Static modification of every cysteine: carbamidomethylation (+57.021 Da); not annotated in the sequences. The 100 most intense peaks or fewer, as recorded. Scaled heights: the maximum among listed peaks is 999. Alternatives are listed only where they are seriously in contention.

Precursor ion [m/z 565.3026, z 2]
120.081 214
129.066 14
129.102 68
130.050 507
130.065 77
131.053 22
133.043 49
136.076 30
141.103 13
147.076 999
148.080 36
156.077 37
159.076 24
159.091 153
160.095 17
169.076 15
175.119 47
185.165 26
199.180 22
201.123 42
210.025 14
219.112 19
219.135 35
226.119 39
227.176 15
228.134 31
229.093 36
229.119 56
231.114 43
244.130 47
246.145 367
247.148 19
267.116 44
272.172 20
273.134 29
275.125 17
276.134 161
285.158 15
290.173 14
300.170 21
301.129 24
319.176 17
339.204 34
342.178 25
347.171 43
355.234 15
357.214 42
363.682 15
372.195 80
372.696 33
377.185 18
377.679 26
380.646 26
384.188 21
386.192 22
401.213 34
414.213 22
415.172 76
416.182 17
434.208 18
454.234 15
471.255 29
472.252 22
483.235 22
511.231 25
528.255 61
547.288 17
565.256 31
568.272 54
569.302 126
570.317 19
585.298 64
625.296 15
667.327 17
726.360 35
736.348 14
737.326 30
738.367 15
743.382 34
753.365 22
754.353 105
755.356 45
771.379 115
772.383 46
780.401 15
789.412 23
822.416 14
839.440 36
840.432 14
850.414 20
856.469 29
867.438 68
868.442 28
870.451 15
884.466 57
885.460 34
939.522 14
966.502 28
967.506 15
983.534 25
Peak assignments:
m/z 147.076: y1
m/z 130.050: y1-NH3
m/z 246.145: y2
m/z 159.091: immonium W
m/z 771.379: b6
m/z 754.353: b6-NH3
m/z 415.172: internal NNW
m/z 867.438: b7-NH3
m/z 585.298: b5
m/z 528.255: internal INNW
m/z 884.466: b7
m/z 229.119: y2-NH3
m/z 568.272: b5-NH3
m/z 244.130: b2
m/z 772.383: b6 M+1
m/z 755.356: b6-NH3 M+1
m/z 357.214: b3
m/z 226.119: b2-H2O
m/z 148.080: y1 M+1
m/z 229.093: internal NN
m/z 743.382: a6
m/z 339.204: b3-H2O
m/z 228.134: y2-H2O
m/z 273.134: internal NW-CO
m/z 856.469: a7
m/z 471.255: b4
m/z 868.442: b7-NH3 M+1
m/z 966.502: b8-NH3
m/z 377.679: b6-NH3 2+
m/z 342.178: internal INN
m/z 983.534: b8
m/z 301.129: internal NW
m/z 753.365: b6-H2O
m/z 414.213: internal NWI
m/z 131.053: y1-NH3 M+1
m/z 386.192: b6 2+
m/z 300.170: internal WI
m/z 247.148: y2 M+1
m/z 377.185: b6-H2O 2+
m/z 160.095: immonium W M+1
m/z 967.506: b8-NH3 M+1
m/z 454.234: b4-NH3
m/z 129.066: y1-H2O
Candidate: DKINNWIVQ, probability 0.99
Monoisotopic mass: 1128.5928 Da; Matched intensity: 64%; Bond coverage: 7 of 8; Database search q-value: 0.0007; Peptide ends: one end was not made by the enzyme

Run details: Taxon: Homo sapiens. The sample: strain: HEK293T; material: cells; genotype: overexpression of GFP-USF2; treatment: GFP-Trap pull-down (bait GFP-USF2); extract: GFP-Trap eluate. Digestion protease: trypsin. MS instrument: Orbitrap Exploris 240 | fragmentation: HCD.